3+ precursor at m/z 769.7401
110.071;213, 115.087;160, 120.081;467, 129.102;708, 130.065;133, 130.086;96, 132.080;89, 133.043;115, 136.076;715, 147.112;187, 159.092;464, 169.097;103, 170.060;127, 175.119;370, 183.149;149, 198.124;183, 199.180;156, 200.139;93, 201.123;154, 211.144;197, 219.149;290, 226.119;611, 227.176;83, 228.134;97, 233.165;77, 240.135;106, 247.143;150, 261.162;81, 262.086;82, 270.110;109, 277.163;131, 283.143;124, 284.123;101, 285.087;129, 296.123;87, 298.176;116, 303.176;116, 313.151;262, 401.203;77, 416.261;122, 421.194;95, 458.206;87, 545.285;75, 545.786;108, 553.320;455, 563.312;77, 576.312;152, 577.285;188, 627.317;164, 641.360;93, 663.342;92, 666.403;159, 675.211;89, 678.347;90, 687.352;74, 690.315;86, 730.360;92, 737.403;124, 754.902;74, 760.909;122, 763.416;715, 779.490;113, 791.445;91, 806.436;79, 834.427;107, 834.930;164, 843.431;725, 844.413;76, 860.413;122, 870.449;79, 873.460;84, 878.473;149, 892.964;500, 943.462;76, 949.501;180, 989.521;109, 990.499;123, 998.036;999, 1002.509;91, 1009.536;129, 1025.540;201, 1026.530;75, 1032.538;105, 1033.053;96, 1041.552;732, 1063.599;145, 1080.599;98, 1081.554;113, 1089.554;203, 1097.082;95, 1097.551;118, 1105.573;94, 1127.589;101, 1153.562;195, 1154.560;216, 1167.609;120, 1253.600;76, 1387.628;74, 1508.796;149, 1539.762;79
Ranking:
* PQSPLVC[Carbamidomethyl]PFSNPNGRISPLAR [90%]
Calculated mass: 2306.1954 Da
Measured neutral mass: 2306.198 Da
Stretches of unproven order: P8-F9, S10-A20
What each peak is:
y18^2: 998.036
y19^2: 1041.552
y15^2: 843.431
y14^2: 763.416
b2: 226.119
y16^2: 892.964
immonium F: 120.081
y1: 175.119
b3: 313.151
a2: 198.124
y17^2: 949.501
y15-18^2 iso1: 834.930
y14-17: 1508.796
y10-17: 1063.599
int SPL: 298.176
immonium C(cam): 133.043
y18-17^2: 989.521
y15-18^2: 834.427
y19-18^2: 1032.538
y20^2: 1105.573
y12^2: 641.360
b3-17: 296.123
y14-17^2: 754.902

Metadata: Experimental condition: run type: standard. The technique used to fragment the peptides was HCD. Material: synthetic peptides.